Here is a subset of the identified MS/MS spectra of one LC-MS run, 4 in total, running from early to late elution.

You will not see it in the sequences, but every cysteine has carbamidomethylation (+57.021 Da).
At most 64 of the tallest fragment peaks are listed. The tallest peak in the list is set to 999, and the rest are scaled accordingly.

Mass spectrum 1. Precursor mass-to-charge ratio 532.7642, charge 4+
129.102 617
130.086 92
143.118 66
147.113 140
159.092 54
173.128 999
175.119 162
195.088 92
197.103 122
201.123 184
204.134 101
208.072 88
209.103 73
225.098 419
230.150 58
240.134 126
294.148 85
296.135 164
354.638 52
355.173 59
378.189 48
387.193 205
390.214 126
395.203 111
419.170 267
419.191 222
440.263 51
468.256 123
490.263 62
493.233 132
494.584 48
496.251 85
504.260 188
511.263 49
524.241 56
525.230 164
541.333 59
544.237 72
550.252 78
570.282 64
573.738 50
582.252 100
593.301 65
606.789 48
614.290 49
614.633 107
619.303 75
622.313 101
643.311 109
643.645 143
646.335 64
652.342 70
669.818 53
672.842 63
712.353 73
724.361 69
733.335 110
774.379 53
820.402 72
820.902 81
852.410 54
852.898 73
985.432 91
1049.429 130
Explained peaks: 173.128 a2 | 129.102 y1-18 | 419.191 y6^2 | 387.193 y6-64^2 | 201.123 b2 | 296.135 int. SHA | 525.230 y8^2 | 643.645 y16^3 13C | 147.113 y1 | 493.233 y8-64^2 | 468.256 a5 | 395.203 int. VSHA | 643.311 y16^3 | 582.252 y9^2 | 130.086 y1-17 | 496.251 b5 | 294.148 y2 | 550.252 y9-64^2 | 544.237 int. EREE | 724.361 b7 | 646.335 b12^2 | 230.150 y2-64 | 852.410 y14^2 | 573.738 y9-17^2
Putative peptide: TVSHAVEKINPDEREEM[Oxidation]K
Confidence: near certain
Theoretical neutral mass: 2127.0266 Da
Protein: Glutamate--cysteine ligase regulatory subunit (GCLM, P48507)
Residues the ladder does not order: T1-V2, S3-H4, V6-E7, K8-I9, P11-D12, E13-E16

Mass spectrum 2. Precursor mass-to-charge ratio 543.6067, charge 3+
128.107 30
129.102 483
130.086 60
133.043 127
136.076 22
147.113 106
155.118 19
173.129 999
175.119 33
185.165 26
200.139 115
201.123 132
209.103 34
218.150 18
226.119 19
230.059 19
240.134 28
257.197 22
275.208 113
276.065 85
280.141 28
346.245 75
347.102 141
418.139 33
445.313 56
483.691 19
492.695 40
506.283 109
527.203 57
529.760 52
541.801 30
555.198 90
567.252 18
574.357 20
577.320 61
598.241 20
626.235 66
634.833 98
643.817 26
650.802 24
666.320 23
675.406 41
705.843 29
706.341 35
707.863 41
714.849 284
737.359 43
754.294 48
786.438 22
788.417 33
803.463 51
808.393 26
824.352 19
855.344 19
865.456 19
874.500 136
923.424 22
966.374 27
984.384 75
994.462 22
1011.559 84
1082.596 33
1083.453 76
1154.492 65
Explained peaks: 173.129 a2 | 129.102 y1-18 | 714.849 y13^2 | 347.102 int. CDA | 874.500 y8 | 201.123 b2 | 133.043 imm. C(cam) | 200.139 int. AK | 275.208 y2 | 506.283 y9^2 | 147.113 y1 | 634.833 y12^2 | 276.065 int. CD | 1011.559 y9 | 346.245 y3 | 577.320 y11^2 | 130.086 y1-17 | 445.313 y4 | 803.463 y7 | 675.406 y6 | 706.341 y13-17^2 | 209.103 int. AH | 1082.596 y10 | 418.139 int. CDAA | 541.801 y10^2 | 705.843 y13-18^2 | 280.141 int. AAH | 257.197 y2-18 | 786.438 y7-17 | 574.357 y5
Putative peptide: SLCDAAHAQTEVAKK
Confidence: near certain
Theoretical neutral mass: 1627.7988 Da
Protein: Mitochondrial import receptor subunit TOM70 (TOMM70, O94826)
Residues the ladder does not order: S1-L2

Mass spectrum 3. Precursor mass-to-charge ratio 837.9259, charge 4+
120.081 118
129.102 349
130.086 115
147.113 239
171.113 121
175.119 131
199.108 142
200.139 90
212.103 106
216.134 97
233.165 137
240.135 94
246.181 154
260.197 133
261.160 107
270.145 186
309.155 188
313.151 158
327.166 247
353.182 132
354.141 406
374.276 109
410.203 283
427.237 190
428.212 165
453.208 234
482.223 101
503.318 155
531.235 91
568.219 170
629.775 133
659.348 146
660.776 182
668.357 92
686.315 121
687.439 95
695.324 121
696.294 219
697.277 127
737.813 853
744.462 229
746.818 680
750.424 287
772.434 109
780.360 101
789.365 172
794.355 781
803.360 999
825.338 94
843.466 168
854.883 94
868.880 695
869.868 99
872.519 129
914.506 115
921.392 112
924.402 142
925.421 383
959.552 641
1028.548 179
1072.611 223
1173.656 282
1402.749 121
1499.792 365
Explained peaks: 803.360 b16^2 | 737.813 b15-18^2 | 794.355 b16-18^2 | 868.880 b17^2 | 746.818 b15^2 | 959.552 y9 | 354.141 b3 | 925.421 b18^2 | 129.102 y1-18 | 750.424 y14^2 | 327.166 int. PTQ | 147.113 y1 | 453.208 b4 | 744.462 y7 | 696.294 b14^2 | 309.155 int. PTQ-18 | 660.776 b13^2 | 428.212 int. PTQT | 503.318 y4 | 246.181 y2 | 199.108 int. PT | 924.402 b9 | 872.519 y8 | 697.277 b6 | 171.113 int. PT-28 | 130.086 y1-17 | 374.276 y3 | 687.439 y6 | 825.338 b8 | 531.235 b10^2
Putative peptide: SEHVEDAGVHSGDATLMLPTQTISQGAIEKVK
Confidence: near certain
Theoretical neutral mass: 3347.6667 Da
Protein: Carbamoyl-phosphate synthase [ammonia], mitochondrial (CPS1, P31327)
Residues the ladder does not order: S1-H3, E5-D6, A7-G8, S11-D13, P19-I23, A27-I28

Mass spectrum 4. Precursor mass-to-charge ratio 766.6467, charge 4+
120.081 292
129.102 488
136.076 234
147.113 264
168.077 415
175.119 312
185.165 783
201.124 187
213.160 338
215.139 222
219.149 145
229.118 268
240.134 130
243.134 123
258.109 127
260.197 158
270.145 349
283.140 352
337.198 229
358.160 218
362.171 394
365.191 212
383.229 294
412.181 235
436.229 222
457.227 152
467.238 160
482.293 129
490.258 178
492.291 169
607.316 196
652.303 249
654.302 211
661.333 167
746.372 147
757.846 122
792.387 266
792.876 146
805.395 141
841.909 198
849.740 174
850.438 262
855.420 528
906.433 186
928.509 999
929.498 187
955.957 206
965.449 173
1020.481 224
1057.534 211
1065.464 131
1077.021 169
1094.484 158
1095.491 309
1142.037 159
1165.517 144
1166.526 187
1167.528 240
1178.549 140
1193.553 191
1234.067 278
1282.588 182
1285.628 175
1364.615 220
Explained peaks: 185.165 a2 | 855.420 y22^3 | 362.171 int. VFD | 283.140 int. PGQ | 213.160 b2 | 175.119 y1 | 383.229 b4-18 | 120.081 imm. F | 792.387 y13^2 | 850.438 y7 | 412.181 int. PGQE | 1020.481 y17^2 | 358.160 int. EVE | 654.302 int. PGQELE | 955.957 y16^2 | 841.909 y14^2 | 607.316 y5 | 1193.553 y10 | 906.433 y15^2 | 965.449 y8 | 492.291 y4 | 1077.021 y18^2 | 661.333 y11^2 | 457.227 int. EVEV | 482.293 b5-18
Putative peptide: IVTSVPGQELEVEVFDKDLDKDDFLGR
Confidence: very likely
Theoretical neutral mass: 3062.5448 Da
Protein: Extended synaptotagmin-1 (ESYT1, Q9BSJ8)
Residues the ladder does not order: I1-V2, T3-V5, P6-E9, F15-D16, D18-L19, K21-D22, F24-G26

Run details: The sample was taken from Homo sapiens. The sample: clinical group: histologically normal; time: fetal; material: liver; extract: basic reversed-phase peptide fractionation; method: basic reversed-phase fractionation, LTQ Orbitrap Elite; fraction: 14. Acquired with HCD fragmentation.